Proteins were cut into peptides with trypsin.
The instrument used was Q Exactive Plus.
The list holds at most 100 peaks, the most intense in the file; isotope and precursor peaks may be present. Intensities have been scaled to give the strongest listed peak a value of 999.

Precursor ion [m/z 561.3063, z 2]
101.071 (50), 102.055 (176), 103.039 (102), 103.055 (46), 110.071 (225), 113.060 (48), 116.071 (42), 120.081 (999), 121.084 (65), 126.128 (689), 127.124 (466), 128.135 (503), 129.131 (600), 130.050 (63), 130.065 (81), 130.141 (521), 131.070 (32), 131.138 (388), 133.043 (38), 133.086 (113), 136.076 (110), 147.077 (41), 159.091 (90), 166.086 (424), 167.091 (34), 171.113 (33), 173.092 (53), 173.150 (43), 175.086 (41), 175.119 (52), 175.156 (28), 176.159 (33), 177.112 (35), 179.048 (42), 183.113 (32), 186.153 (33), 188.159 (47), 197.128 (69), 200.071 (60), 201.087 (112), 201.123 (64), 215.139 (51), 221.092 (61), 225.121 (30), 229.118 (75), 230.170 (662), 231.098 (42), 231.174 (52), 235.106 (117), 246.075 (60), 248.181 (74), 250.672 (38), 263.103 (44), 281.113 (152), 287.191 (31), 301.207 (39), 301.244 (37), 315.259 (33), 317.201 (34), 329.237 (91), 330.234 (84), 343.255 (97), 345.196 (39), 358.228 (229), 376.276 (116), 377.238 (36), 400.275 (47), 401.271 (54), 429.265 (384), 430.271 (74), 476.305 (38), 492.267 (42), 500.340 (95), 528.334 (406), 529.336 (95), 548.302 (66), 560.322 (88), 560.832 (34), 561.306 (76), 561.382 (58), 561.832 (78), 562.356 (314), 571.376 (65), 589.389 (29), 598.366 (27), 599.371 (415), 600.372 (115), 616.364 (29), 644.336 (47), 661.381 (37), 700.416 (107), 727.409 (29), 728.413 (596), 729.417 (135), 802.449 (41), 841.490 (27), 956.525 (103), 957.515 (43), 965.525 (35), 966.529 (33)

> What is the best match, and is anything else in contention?
1) (+229.16)-QAVAELDF 99%

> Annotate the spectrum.
mz,ion
101.071,imm(Q)
102.055,imm(E)
120.081,imm(F)
121.084,imm(F) 13C
126.128,tag reporter
127.124,tag reporter
128.135,tag reporter
129.131,tag reporter
130.141,tag reporter
131.138,tag reporter
166.086,y1
167.091,y1 13C
171.113,internal-AV
173.092,internal-AE-CO
201.087,internal-AE
201.123,internal-LD-CO
229.118,internal-LD
230.170,cleaved tag
231.174,cleaved tag 13C
263.103,y2-H2O
281.113,y2
330.234,a1
358.228,b1
401.271,a2
429.265,b2
430.271,b2 13C
500.340,a3
528.334,b3
529.336,b3 13C
561.306,precursor²⁺
571.376,a4
599.371,b4
600.372,b4 13C
700.416,a5
728.413,b5
729.417,b5 13C
841.490,b6
956.525,b7

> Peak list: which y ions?
y1 and y2.

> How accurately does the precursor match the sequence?
The error is +1.2 ppm, given a calculated m/z of 561.3056.